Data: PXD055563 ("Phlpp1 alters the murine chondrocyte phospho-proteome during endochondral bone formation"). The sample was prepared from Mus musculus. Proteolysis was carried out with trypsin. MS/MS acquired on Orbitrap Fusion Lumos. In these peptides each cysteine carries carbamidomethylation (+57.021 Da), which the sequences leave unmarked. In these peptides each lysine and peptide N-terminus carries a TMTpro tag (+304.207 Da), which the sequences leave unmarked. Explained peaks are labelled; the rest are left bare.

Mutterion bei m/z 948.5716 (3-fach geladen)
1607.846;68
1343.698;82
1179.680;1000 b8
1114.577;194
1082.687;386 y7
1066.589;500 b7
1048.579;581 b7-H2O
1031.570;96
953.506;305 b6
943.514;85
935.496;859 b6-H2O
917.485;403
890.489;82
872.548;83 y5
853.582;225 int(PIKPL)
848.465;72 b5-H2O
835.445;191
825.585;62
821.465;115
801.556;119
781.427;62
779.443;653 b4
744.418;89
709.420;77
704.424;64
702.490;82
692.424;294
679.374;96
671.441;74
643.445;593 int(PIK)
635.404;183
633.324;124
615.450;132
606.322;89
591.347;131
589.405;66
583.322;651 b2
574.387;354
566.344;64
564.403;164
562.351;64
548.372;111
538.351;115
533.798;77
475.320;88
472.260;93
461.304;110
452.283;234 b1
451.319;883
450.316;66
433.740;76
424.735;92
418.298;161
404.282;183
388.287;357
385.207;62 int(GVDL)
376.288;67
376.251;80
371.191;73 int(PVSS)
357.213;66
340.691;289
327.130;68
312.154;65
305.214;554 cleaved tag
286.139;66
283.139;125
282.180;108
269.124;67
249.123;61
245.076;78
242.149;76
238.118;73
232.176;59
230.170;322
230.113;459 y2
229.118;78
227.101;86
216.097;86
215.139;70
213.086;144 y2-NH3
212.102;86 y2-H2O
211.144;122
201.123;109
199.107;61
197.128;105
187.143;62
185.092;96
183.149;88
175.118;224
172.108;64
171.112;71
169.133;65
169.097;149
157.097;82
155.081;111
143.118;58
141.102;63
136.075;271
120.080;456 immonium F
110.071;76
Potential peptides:
* FMPVSSLIVGVDLVPIKPLPN: good
Calculated monoisotopic mass: 2842.6891 Da
Error: +1.3 ppm
Share of listed intensity explained: 44%
Protein match: pre-rRNA 2'-O-ribose RNA methyltransferase FTSJ3 (Ftsj3, Q9DBE9)
Location: 65-85
Protein's organism: Mus musculus
Cleavage: one end was not made by the enzyme